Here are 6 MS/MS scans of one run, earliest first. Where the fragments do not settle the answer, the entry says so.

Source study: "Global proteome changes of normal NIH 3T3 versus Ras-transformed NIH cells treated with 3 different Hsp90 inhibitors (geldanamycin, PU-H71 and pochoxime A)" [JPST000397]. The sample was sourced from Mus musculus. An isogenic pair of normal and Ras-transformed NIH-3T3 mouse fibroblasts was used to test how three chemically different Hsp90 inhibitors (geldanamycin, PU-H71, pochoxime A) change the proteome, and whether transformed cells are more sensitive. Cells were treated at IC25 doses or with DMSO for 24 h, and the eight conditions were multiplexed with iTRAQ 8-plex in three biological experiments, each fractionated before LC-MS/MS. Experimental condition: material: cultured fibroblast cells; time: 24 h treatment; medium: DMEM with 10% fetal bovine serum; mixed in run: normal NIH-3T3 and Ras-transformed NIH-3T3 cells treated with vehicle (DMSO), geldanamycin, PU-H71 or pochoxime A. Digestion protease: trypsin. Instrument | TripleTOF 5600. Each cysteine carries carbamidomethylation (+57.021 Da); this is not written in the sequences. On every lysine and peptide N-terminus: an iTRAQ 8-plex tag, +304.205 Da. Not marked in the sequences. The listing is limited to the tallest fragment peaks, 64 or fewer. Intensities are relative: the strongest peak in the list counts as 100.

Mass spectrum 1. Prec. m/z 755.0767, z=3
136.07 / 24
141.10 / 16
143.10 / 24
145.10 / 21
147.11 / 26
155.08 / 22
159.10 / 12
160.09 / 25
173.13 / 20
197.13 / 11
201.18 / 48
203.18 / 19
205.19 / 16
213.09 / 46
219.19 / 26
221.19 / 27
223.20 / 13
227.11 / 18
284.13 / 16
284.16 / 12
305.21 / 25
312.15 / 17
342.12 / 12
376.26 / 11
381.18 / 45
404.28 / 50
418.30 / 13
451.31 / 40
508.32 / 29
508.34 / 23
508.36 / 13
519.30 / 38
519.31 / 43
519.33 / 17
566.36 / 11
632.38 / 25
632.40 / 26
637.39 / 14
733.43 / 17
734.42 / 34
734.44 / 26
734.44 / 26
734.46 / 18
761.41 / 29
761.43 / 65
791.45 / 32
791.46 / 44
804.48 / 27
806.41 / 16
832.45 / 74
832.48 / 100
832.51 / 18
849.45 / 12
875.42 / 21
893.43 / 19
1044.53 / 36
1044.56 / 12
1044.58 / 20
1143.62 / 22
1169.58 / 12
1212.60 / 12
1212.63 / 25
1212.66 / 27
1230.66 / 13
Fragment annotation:
  404.28 b1
  451.31 y1
  508.34 y2
  519.31 b2
  632.40 b3
  637.39 y3
  734.44 y4
  761.43 b4
  791.46 y5
  804.48 a5
  832.48 b5
  1044.56 b7
  1143.62 b8
  1212.63 b9-H2O
  1230.66 b9
Leading candidate: VDIEAPDVSIEGPEGK
Probability: 0.99
Other possibilities: none
Mods: only the fixed ones
Precursor error: -5.4 ppm
Intensity explained: 32%
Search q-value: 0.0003
From protein: AHNAK nucleoprotein (Ahnak, E9Q616)
Residues: 1413-1428
Order taken from the database: P6-D7, I10-E11

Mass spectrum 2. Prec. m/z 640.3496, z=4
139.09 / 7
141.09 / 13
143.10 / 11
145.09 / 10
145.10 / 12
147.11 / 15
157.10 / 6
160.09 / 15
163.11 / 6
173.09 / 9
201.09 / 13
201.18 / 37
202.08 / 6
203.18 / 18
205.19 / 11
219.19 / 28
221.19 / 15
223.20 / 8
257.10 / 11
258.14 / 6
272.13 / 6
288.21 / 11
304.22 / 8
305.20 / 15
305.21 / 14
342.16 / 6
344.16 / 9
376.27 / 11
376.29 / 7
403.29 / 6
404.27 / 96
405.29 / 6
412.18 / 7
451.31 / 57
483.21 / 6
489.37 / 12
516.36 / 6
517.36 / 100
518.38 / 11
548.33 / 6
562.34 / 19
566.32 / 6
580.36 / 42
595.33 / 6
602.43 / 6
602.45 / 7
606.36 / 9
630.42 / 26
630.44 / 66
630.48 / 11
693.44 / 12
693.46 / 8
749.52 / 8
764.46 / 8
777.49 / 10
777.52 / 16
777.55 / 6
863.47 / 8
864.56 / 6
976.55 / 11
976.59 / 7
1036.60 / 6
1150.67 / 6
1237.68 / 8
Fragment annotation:
  201.09 internal AE
  305.21 intact tag
  376.29 a1
  404.27 b1
  451.31 y1
  489.37 a2
  517.36 b2
  562.34 y2-H2O
  580.36 y2
  602.45 a3
  630.44 b3
  693.44 y3
  777.52 b4
  864.56 b5
  1036.60 b7
  1237.68 b9
Leading candidate: VLLFSDGNSQGATAEAIEK
Probability: 0.99
Other possibilities: none
Mods: only the fixed ones
Precursor error: -6.1 ppm
Intensity explained: 50%
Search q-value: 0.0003
From protein: Collagen alpha-1(VI) chain (Col6a1, Q04857)
Residues: 936-954
Order taken from the database: D6-G7, N8-S9, Q10-A16

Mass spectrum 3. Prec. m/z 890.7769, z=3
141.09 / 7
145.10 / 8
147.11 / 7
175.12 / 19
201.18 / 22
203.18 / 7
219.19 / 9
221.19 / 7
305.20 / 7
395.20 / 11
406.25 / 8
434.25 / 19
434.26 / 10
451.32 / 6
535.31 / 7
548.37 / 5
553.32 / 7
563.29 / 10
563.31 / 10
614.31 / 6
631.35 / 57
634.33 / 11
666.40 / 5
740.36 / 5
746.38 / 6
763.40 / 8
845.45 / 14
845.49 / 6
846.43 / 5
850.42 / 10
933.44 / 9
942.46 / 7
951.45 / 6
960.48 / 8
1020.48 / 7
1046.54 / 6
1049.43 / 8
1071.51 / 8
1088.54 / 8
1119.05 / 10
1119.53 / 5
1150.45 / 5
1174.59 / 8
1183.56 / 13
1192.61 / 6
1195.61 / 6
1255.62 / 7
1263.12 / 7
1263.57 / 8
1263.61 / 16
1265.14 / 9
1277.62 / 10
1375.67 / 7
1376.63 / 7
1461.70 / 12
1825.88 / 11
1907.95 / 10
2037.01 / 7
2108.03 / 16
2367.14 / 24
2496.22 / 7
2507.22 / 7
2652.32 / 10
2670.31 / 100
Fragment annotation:
  175.12 y1
  535.31 a2
  563.29 b2
  614.31 y11-NH3++
  631.35 y6
  634.33 b3
  746.38 y7
  845.45 y8
  850.42 b5
  933.44 b6-H2O
  942.46 y9-H2O
  951.45 b6
  960.48 y9
  1020.48 b15++
  1046.54 b7-H2O
  1071.51 y10-NH3
  1088.54 y10
  1119.05 y20++
  1174.59 b8-H2O
  1192.61 b8
  1461.70 y13-NH3
  1825.88 b13
  1907.95 y17
  2037.01 y18
  2108.03 y19
  2496.22 b20
Leading candidate: EEAESTLQSFRQDVDNASLAR
Probability: 0.99
Other possibilities: none
Mods: only the fixed ones
Precursor error: -4.1 ppm
Intensity explained: 40%
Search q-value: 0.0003
From protein: Vimentin (Vim, P20152)
Residues: 197-217
Order taken from the database: L7-Q8, S9-R11, N16-A20

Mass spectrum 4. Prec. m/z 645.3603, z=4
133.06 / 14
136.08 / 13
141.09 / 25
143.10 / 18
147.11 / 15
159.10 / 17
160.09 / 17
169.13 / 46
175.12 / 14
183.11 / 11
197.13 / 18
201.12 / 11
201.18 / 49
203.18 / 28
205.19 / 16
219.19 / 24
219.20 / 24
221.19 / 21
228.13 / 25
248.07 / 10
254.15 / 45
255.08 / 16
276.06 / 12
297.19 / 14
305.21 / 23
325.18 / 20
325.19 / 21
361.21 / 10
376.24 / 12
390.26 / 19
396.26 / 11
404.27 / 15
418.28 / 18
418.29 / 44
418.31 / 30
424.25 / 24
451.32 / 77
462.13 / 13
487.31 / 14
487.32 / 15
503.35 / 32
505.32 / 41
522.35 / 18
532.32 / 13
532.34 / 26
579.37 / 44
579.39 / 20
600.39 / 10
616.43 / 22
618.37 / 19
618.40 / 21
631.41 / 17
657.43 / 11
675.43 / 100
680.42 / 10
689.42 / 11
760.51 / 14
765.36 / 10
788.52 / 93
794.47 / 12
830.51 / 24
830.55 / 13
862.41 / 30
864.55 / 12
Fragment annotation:
  228.13 internal VGA
  254.15 internal PVG
  305.21 intact tag
  418.29 b1
  424.25 internal PVGAV
  451.32 y1
  487.32 b2-H2O
  505.32 b2
  522.35 y2
  579.37 y3
  600.39 b3-H2O
  618.40 b3
  657.43 b4-H2O
  675.43 b4
  680.42 y4
  760.51 a5
  788.52 b5
  794.47 y5
Leading candidate: ISLGLPVGAVINCADNTGAK
Probability: 0.90
Other possibilities: none
Mods: only the fixed ones
Precursor error: -11.2 ppm
Intensity explained: 42%
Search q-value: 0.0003
From protein: Large ribosomal subunit protein uL14 (Rpl23, P62830)
Residues: 16-35
Order taken from the database: P6-D15

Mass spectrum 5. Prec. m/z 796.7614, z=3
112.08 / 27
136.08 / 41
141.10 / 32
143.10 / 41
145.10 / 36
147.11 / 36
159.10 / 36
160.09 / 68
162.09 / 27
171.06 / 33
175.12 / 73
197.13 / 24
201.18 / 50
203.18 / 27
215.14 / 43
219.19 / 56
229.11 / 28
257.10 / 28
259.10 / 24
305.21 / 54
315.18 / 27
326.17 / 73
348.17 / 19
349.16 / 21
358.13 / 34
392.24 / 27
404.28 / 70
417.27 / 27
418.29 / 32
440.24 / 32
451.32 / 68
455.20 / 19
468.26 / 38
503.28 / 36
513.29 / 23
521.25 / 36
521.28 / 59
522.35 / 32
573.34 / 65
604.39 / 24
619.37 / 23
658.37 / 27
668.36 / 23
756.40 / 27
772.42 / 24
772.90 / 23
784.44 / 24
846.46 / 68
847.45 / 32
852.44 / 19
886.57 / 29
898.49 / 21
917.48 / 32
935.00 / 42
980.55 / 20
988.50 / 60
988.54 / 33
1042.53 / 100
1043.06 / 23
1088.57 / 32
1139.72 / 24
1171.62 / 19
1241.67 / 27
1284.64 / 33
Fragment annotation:
  175.12 y1
  392.24 b1
  503.28 b2-H2O
  521.28 b2
  573.34 y4
  917.48 b6
  988.50 b7
  1284.64 y10-NH3
Leading candidate: SEPLDAAVIEEELDELRR
Probability: 0.80
Other possibilities: none

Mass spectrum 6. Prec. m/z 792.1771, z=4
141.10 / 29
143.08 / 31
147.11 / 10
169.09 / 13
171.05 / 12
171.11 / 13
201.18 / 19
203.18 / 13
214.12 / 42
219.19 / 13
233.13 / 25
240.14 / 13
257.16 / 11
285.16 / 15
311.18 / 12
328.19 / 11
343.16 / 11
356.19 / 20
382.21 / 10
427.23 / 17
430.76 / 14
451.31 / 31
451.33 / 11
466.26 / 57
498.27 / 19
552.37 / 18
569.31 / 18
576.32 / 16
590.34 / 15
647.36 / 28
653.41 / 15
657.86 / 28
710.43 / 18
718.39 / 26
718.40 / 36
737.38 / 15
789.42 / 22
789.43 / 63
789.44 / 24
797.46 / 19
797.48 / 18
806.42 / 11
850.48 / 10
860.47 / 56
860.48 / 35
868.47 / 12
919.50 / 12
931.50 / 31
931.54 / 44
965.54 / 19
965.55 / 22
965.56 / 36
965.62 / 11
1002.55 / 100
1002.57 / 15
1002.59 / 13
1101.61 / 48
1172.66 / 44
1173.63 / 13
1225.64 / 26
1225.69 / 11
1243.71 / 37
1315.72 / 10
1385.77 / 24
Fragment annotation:
  214.12 internal AAA
  451.31 y1
  552.37 y2
  576.32 b3
  647.36 b4
  653.41 y3
  710.43 y4
  718.40 b5
  789.44 b6
  797.46 y5
  860.48 b7
  931.50 b8
  965.56 y7
  1002.55 b9
  1101.61 b10
  1172.66 b11
  1225.69 y9
  1243.71 b12
  1385.77 b14
Leading candidate: EAAAAAAAAVAAAAAAAAAAEPYPASGTTK
Probability: 0.99
Other possibilities: none
Mods: only the fixed ones
Precursor error: -4.2 ppm
Intensity explained: 41%
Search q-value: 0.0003
From protein: RNA demethylase ALKBH5 (Alkbh5, Q3TSG4)
Residues: 29-58
Order taken from the database: E1-A3, A15-E21, P22-Y23, P24-A25